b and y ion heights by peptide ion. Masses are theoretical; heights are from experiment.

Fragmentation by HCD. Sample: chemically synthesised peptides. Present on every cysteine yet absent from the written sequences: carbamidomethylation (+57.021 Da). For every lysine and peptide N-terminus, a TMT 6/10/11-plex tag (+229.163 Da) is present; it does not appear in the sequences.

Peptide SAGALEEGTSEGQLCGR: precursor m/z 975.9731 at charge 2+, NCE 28
175.119 90 y1
232.140 160 y2
317.202 519 b1
388.239 629 b2
392.171 240 y3
445.261 260 b3
505.255 180 y4
516.298 669 b4
629.382 739 b5
690.335 969 y6
758.425 849 b6
819.378 160 y7
887.467 859 b7
906.410 260 y8
944.489 140 b8
1007.457 140 y9
1045.536 270 b9
1064.479 999 y10
1132.568 150 b10
1193.521 599 y11
1261.611 470 b11
1318.632 90 b12
1322.564 480 y12
1435.648 300 y13
1446.691 220 b13
1506.685 150 y14
1559.775 90 b14
1563.707 220 y15
1634.744 190 y16

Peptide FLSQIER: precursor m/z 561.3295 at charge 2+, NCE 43
175.119 999 y1
304.162 70 y2
377.239 440 b1
417.246 60 y3
490.323 350 b2
545.304 50 y4
577.355 370 b3
632.336 150 y5
705.413 569 b4
745.420 180 y6
818.497 110 b5

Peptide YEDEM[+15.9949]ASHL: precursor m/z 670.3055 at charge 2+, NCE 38
269.161 999 y2
356.193 250 y3
393.234 120 b1
427.230 80 y4
522.276 150 b2
574.265 30 y5
604.758 70 b8^2
637.303 549 b3
703.308 20 y6
766.346 500 b4
913.381 180 b5
984.418 180 b6
1071.450 210 b7

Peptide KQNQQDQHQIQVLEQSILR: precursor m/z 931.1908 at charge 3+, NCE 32
175.119 285 y1
288.203 29 y2
401.287 57 y3
415.268 57 b3^2
479.298 114 b4^2
488.319 57 y4
543.327 86 b5^2
587.428 114 b1
600.841 999 b6^2
616.378 200 y5
664.870 428 b7^2
733.399 428 b8^2
745.420 171 y6
797.429 514 b9^2
829.530 57 b3
853.963 200 y14^2
858.504 314 y7
917.992 200 y15^2
957.573 314 y8
967.534 114 b12^2
1085.647 571 b5
1198.715 571 y10
1200.674 457 b6
1326.774 342 y11
1328.732 285 b7
1463.833 143 y12
1591.891 57 y13
1706.918 86 y14

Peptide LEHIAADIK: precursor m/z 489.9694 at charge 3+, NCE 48
305.182 200 b3^2
343.254 390 b1
361.724 10 b4^2
376.276 280 y1
472.297 999 b2
489.360 180 y2
604.387 40 y3
609.356 250 b3
675.424 40 y4
746.461 30 y5

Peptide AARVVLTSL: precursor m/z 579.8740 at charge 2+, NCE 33
132.102 190 y1
219.134 789 y2
301.207 140 b1
314.211 120 b4^2
320.182 220 y3
363.745 320 b5^2
372.244 50 b2
420.287 380 b6^2
433.266 40 y4
470.811 769 b7^2
514.327 999 b8^2
528.346 50 b3
532.334 20 y5
627.414 40 b4
726.482 70 b5
787.504 30 y7
839.566 140 b6
858.541 80 y8
940.614 120 b7
1027.646 40 b8

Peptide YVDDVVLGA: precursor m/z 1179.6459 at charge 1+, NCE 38
393.234 280 b1
492.302 90 b2
607.329 200 b3
722.356 999 b4
821.424 260 b5
920.493 110 b6
1033.577 20 b7

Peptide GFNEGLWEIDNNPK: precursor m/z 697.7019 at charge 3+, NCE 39
237.168 50 y2^2
287.192 30 b1
376.276 300 y1
434.260 40 b2
473.328 999 y2
548.303 80 b3
587.371 70 y3
677.346 110 b4
701.414 90 y4
734.367 470 b5
816.441 120 y5
829.423 30 y12^2
847.451 699 b6
929.525 60 y6
1033.530 140 b7
1058.568 30 y7
1162.573 130 b8

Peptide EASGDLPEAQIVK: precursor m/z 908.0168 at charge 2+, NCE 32
359.213 260 b1
376.276 509 y1
430.250 170 b2
475.344 320 y2
507.313 20 y7^2
517.282 110 b3
574.303 50 b4
588.428 160 y3
689.330 999 b5
716.487 100 y4
787.524 150 y5
802.414 480 b6
916.567 30 y6
1013.619 370 y7
1028.510 110 b8
1099.547 80 b9
1126.703 230 y8
1227.605 130 b10
1241.730 20 y9
1298.752 40 y10
1340.690 80 b11
1385.784 50 y11
1439.758 70 b12
1456.821 60 y12

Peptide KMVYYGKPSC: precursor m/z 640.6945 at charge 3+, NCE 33
179.048 210 y1
266.081 160 y2
294.218 240 b1^2
359.738 559 b2^2
363.133 729 y3
409.272 999 b3^2
470.742 30 y6^2
490.804 719 b4^2
572.335 400 b5^2
587.428 50 b1
600.846 130 b6^2
718.469 60 b2
720.391 90 y4
777.413 340 y5
779.475 350 b7^2
817.537 100 b3
871.518 30 b9^2
940.476 240 y6
980.600 70 b4
1103.539 220 y7
1143.664 30 b5
1200.685 20 b6
1202.608 50 y8
1333.648 40 y9

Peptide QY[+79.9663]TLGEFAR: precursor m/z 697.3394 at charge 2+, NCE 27
175.119 869 y1
246.156 260 y2
358.229 350 b1
393.224 999 y3
522.267 140 y4
579.289 320 y5
601.258 110 b2
692.373 140 y6
702.306 130 b3
793.420 100 y7
815.390 360 b4
872.412 200 b5
1001.454 749 b6
1036.450 190 y8
1148.523 230 b7
1219.560 340 b8

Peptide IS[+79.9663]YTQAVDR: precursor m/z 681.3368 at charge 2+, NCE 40
175.119 999 y1
290.146 70 y2
343.254 230 b1
389.214 50 y3
460.251 70 y4
510.253 10 b2
588.310 40 y5
689.358 60 y6
852.421 90 y7
973.459 10 b6

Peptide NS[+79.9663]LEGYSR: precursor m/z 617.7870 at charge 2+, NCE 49
175.119 999 y1
262.151 160 y2
344.213 579 b1
425.214 80 y3
482.236 719 y4
511.211 50 b2
611.278 130 y5
724.362 120 y6

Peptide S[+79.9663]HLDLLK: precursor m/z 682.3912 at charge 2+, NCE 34
376.276 999 y1
397.169 310 b1
484.311 50 y6^2
489.360 420 y2
602.444 849 y3
717.471 470 y4
762.339 180 b4
830.555 290 y5
875.423 50 b5
967.614 270 y6